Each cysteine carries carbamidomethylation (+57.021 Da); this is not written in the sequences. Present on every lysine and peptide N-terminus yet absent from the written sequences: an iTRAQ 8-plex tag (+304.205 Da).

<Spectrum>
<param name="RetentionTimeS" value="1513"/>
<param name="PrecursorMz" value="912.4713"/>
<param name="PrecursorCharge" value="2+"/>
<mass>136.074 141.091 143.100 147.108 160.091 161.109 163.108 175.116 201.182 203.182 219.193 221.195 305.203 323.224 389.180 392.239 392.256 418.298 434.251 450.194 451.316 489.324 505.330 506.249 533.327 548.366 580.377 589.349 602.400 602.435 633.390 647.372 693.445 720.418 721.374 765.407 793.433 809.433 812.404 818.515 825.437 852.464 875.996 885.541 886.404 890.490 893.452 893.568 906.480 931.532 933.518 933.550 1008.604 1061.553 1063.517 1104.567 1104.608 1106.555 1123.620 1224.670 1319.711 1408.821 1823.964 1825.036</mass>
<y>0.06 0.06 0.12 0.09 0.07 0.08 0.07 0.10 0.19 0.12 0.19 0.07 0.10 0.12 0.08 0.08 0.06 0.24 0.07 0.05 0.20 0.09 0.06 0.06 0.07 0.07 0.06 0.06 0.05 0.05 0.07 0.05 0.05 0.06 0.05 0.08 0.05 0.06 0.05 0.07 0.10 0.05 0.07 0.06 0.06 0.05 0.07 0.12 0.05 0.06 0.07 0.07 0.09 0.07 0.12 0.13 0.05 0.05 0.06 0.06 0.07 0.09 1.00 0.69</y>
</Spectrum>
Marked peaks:
175.12: y1
765.41: y6
893.45: y7
1104.57: y9
392.24: b1
505.33: b2
633.39: b3
720.42: b4
931.53: b6
1823.96: precursor
Peptide matches:
#1 SLQSPNQGFWISR (prob. 0.90)
Chemical formula: C75[13C]7H126N23[15N]O23 | Theoretical neutral mass: 1822.9633 Da | Bond coverage: 7 of 12 | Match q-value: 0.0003 | Observed mass: 1822.928 Da

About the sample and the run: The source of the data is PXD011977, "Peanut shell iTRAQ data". Derived from Arachis hypogaea. Digestion of the proteins employed trypsin. Measurements were performed with TripleTOF 5600 as the instrument.